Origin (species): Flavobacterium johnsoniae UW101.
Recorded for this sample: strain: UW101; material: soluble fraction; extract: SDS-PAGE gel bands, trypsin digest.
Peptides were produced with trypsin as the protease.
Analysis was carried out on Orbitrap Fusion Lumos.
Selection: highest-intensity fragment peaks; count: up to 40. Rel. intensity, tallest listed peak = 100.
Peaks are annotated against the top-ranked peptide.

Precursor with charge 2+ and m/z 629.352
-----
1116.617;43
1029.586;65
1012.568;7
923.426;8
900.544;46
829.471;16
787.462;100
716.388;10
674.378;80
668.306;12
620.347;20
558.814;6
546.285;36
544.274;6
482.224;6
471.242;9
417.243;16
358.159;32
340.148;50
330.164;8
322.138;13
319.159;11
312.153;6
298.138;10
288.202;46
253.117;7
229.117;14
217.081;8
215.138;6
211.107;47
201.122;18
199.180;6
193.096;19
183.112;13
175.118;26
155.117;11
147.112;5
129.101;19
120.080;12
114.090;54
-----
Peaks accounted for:
- a(1)+, 114.090
- y(1)+, 175.118
- a(2)+, 201.122
- b(2)-H2O+, 211.107
- SE internal, 217.081
- b(2)+, 229.117
- y(2)+, 288.202
- a(3)+, 330.164
- b(3)-H2O+, 340.148
- b(3)+, 358.159
- y(3)+, 417.243
- b(4)+, 471.242
- y(4)+, 546.285
- y(9)++, 558.814
- precursor-H2O++, 620.347
- y(5)+, 674.378
- y(6)+, 787.462
- y(7)+, 900.544
- y(8)-NH3+, 1012.568
- y(8)+, 1029.586
- y(9)+, 1116.617
Leading candidate: [+42.0106]-VSEIIKEEIR (85%)
Chemical formula: C55H96N14O19
Precursor neutral mass: 1256.689 Da
Order taken from the database: none